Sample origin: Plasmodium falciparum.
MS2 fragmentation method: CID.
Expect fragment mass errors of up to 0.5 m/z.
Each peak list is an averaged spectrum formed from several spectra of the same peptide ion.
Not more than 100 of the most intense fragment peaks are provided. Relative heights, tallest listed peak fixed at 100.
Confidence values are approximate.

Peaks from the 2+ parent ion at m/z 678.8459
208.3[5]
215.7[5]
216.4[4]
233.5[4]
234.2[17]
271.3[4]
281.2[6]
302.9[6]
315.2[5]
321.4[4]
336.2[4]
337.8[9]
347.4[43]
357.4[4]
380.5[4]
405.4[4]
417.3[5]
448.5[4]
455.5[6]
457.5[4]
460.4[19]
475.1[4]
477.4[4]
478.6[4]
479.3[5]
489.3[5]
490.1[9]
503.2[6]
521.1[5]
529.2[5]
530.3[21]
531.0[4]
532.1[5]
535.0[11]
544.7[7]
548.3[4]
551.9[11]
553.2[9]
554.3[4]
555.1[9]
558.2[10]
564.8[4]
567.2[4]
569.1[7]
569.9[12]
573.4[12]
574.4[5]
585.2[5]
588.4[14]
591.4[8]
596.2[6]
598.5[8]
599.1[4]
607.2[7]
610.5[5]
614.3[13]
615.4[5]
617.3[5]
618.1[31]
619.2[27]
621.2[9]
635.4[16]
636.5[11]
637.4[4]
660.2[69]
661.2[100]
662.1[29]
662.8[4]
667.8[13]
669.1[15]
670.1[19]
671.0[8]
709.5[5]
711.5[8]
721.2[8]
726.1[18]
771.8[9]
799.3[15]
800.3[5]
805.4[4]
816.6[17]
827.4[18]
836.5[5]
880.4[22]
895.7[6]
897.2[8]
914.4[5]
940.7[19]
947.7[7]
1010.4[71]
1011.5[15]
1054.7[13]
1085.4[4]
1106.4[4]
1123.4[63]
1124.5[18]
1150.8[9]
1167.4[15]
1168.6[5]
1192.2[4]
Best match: [Acetyl]-M[Oxidation]LNLS[Phospho]SLLISK
Estimated confidence: 60%
Competing matches: [Acetyl]-M[Oxidation]LNLSS[Phospho]LLISK - 40%
The site of the modification is ambiguous.
Assignments, taking the likeliest candidate: 234.2 y2, 347.4 y3, 417.3 b3, 460.4 y4, 530.3 b4, 573.4 y5, 574.4 y5 iso1, 660.2 y6, 670.1 parent-H2O++, 799.3 b7-H3PO4, 800.3 b7-H3PO4 iso1, 827.4 y7, 880.4 b7-NH3, 940.7 y8, 1010.4 b8, 1011.5 b8 iso1, 1054.7 y9, 1106.4 b9-NH3, 1123.4 b9, 1124.5 b9 iso1